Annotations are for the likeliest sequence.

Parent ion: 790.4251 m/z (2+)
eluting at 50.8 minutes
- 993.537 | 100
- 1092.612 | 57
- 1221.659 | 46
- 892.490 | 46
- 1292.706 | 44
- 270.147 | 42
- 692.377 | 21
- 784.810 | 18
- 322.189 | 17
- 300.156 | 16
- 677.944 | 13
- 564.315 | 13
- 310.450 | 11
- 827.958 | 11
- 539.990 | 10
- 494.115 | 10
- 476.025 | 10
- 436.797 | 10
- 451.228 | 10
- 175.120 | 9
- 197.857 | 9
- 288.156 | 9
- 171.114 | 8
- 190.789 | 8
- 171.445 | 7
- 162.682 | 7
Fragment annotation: 175.120 = y1 +R; 322.189 = y2 +F; 451.228 = y3 +E; 564.315 = y4 +L; 692.377 = y5 +Q; 892.490 = y7 +SI; 993.537 = y8 +T; 1092.612 = y9 +V; 1221.659 = y10 +E; 1292.706 = y11 +A; 288.156 = b3 +STV; 270.147 = b3-18; 171.114 = internal-VA; 300.156 = internal-VAE
Candidate sequences:
- STVAEVTSIQLEFR 0.99
Elemental formula: C69H114N18O24 | Monoisotopic mass: 1578.8253 Da | Protein: Endoplasmic reticulum mannosyl-oligosaccharide 1,2-alpha-mannosidase (MAN1B1, Q9UKM7) | Residues: 393-406

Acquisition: Species of origin: Homo sapiens. Fragmented using HCD.